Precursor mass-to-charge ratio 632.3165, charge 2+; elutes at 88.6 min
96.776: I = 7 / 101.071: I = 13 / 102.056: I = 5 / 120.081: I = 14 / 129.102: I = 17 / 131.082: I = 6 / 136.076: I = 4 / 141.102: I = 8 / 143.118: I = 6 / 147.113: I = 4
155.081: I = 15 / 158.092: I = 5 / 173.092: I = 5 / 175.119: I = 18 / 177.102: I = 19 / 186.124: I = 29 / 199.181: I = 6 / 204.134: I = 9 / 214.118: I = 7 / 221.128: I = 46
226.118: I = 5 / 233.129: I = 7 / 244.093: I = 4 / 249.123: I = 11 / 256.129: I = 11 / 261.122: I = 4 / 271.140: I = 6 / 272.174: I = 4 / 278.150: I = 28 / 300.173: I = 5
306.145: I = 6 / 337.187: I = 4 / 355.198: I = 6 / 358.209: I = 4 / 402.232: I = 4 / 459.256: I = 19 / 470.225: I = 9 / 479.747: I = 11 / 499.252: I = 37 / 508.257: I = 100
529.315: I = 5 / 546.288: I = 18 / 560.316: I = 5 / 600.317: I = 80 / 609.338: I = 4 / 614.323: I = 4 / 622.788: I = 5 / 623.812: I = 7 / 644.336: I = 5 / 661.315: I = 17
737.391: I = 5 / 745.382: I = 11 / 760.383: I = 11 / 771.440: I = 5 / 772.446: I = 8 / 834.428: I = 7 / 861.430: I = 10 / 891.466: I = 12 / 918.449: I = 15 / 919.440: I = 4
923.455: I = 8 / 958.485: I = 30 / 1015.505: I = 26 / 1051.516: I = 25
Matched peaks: 204.134 is y1, 459.256 is y4, 546.288 is y5, 661.315 is y6, 760.383 is y7, 861.430 is y8, 918.449 is y9, 1015.505 is y10, 508.257 is y10²⁺, 249.123 is b2, 186.124 is y1-H2O, 499.252 is y10-H2O²⁺, 221.128 is a2, 256.129 is internal PGT, 355.198 is internal PGTV, 470.225 is internal PGTVD, 120.081 is F immonium
Candidates:
1) TFPGTVDSPGTK(cam)	possible
Neutral mass: 1262.618 Da

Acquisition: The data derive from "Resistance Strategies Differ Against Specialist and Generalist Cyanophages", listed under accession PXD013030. Conditions of this sample: organism: Synechococcus; treatment: cyanophage infection. Enzyme used for proteolysis: trypsin. These are HCD spectra acquired on Q Exactive.